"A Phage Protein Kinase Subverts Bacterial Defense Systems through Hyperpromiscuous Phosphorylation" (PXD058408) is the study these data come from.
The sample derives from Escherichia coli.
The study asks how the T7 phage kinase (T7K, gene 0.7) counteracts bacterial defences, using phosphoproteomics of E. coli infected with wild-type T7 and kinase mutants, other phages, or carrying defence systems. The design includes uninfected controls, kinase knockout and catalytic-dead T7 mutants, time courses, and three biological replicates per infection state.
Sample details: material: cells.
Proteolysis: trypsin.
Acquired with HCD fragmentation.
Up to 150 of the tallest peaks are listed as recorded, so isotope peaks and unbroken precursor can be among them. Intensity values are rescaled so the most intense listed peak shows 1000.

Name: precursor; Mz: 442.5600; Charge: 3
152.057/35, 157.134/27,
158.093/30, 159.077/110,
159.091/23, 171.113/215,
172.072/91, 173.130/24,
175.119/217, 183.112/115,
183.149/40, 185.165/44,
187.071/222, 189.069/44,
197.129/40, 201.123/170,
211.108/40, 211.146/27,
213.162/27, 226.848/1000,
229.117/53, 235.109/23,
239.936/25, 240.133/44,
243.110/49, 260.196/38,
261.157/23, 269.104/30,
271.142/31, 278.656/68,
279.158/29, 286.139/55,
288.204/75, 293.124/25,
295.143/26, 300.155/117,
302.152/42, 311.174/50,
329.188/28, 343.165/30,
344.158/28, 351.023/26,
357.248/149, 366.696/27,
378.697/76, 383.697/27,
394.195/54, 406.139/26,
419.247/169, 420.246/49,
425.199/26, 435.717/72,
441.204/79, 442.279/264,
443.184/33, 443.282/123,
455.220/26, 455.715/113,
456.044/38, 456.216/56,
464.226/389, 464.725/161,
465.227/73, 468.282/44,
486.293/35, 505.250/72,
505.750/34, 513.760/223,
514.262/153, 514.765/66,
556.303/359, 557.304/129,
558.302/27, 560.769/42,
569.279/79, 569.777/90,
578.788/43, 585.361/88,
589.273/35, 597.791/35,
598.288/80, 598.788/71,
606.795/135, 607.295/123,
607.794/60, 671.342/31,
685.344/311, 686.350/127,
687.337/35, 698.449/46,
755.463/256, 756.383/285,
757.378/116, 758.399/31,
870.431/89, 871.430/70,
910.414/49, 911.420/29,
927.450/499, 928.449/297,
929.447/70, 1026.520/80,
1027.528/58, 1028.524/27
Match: LGEVGNAEHMLR
How sure: 99%
PTMs: none
Molecular formula: C55H92N18O18S
Theoretical neutral mass: 1324.6558 Da
Precursor error: +1.8 ppm
Intensity explained: 65%
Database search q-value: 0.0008
Protein match: Large ribosomal subunit protein uL2 (rplB, P60424)
Residues: 192-203
Protein's organism: Escherichia coli
Precursor neutral mass: 1324.658 Da
Cleavage: one end was not made by the enzyme
Residues the ladder does not order: none
Peak assignments:
y1-NH3: 158.093
internal GE-CO: 159.077
b2: 171.113
internal GN: 172.072
y1: 175.119
internal GE: 187.071
internal EV-CO: 201.123
internal EV-H2O: 211.108
internal EV: 229.117
internal GNA: 243.110
internal VGN: 271.142
y4^2: 278.656
y4^2 isotope: 279.158
internal GEV: 286.139
y2: 288.204
b3: 300.155
internal GEVG: 343.165
y6^2: 378.697
y3: 419.247
y3 isotope: 420.246
y7^2: 435.717
y8-H2O^2: 455.220
y8-NH3^2: 455.715
y8-NH3^2 isotope: 456.216
y8^2: 464.226
y8^2 isotope: 464.725
y8^2 2nd isotope: 465.227
y9-NH3^2: 505.250
y9-NH3^2 isotope: 505.750
y9^2: 513.760
y9^2 isotope: 514.262
y9^2 2nd isotope: 514.765
y4: 556.303
y4 isotope: 557.304
y10-H2O^2: 569.279
y10-NH3^2: 569.777
y11-H2O^2: 597.791
y11-NH3^2: 598.288
y11-NH3^2 isotope: 598.788
y11^2: 606.795
y11^2 isotope: 607.295
y11^2 2nd isotope: 607.794
y5: 685.344
y5 isotope: 686.350
y6: 756.383
y7: 870.431
y7 isotope: 871.430
y8-NH3: 910.414
y8-NH3 isotope: 911.420
y8: 927.450
y8 isotope: 928.449
y8 2nd isotope: 929.447
y9: 1026.520
y9 isotope: 1027.528
y9 2nd isotope: 1028.524